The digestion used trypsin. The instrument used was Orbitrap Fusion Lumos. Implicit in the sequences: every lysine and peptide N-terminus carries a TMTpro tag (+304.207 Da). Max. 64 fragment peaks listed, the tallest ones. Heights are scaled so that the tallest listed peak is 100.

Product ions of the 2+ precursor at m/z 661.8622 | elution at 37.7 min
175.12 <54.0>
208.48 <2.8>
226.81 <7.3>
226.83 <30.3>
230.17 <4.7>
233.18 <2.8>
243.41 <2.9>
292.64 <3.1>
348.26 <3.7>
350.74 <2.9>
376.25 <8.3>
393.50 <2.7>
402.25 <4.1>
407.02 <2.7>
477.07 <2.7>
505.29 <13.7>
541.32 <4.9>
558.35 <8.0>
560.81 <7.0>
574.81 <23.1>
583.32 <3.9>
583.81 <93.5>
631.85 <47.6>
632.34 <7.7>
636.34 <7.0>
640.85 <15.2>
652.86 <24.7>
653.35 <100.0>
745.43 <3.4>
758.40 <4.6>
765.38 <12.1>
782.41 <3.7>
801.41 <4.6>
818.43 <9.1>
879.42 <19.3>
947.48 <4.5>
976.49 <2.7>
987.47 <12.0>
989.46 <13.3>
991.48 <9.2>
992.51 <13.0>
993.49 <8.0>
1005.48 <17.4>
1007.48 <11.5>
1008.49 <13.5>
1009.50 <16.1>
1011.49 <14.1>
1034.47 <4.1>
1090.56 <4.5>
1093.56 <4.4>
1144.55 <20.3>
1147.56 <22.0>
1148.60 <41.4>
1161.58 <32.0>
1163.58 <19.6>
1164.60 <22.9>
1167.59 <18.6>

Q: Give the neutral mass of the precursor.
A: 1321.710 Da. Working: subtract the proton mass 1.00728 from the m/z, then multiply by 2.

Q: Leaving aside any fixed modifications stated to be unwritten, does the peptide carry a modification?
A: None to report.

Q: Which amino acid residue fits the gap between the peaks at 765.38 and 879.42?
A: The residue matching the gap of 114.04 is asparagine (N), residue mass 114.04.

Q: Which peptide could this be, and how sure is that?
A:
1. AEMENLRR: 99%

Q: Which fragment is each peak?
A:
  175.12 y1
  348.26 a1
  376.25 b1
  505.29 b2
  541.32 y4-NH3
  558.35 y4
  574.81 b7^2
  636.34 b3
  652.86 prec-H2O^2
  653.35 prec-NH3^2
  765.38 b4
  801.41 y6-NH3
  818.43 y6
  879.42 b5
  947.48 y7
  992.51 b6
  1148.60 b7

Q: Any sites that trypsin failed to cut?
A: 1, on the C-terminal side of R7.